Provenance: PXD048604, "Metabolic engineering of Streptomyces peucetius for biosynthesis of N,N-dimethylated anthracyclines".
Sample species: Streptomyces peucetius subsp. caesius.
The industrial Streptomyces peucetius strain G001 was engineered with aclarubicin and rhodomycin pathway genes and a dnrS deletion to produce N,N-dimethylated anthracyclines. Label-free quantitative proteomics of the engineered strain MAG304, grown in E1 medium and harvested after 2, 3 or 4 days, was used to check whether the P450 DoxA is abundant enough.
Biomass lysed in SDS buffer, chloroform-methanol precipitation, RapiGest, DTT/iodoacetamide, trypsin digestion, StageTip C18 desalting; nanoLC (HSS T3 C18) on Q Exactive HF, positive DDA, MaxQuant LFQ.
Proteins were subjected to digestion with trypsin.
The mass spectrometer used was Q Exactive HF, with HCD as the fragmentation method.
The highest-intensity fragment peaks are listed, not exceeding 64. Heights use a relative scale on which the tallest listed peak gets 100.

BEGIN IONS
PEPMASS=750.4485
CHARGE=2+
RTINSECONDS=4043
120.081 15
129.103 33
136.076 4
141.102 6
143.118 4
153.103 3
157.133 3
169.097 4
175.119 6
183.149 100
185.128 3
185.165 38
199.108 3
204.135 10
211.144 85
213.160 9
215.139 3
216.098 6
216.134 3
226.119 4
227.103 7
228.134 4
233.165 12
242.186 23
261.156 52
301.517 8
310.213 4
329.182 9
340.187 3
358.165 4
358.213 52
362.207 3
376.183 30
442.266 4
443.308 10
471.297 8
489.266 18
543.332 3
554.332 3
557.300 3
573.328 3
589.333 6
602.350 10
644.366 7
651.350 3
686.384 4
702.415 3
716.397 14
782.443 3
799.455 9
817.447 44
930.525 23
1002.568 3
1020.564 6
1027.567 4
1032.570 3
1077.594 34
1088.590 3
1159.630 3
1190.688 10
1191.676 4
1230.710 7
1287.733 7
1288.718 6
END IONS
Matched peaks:
204.135 → y1
261.156 → y2
376.183 → y3
489.266 → y4
602.350 → y5
716.397 → y6
817.447 → y7
930.525 → y8
1077.594 → y9
1190.688 → y10
1287.733 → y11
644.366 → y11^2+
213.160 → b2
310.213 → b3
185.165 → a2
183.149 → internal IP-28
211.144 → internal IP
215.139 → internal IT
216.098 → internal TN
228.134 → internal NL
329.182 → internal ITN
358.213 → internal PLF
362.207 → internal FIT
442.266 → internal ITNL
471.297 → internal IPLF
686.384 → internal PLFITN
120.081 → Imm-F
Top hit: VIPLFITNLLDGK(cam) (uncertain) or VIPLFITNLLD(cam)GK (outside chance)
Same sequence; the site is what is uncertain.
Precursor neutral mass: 1498.882 Da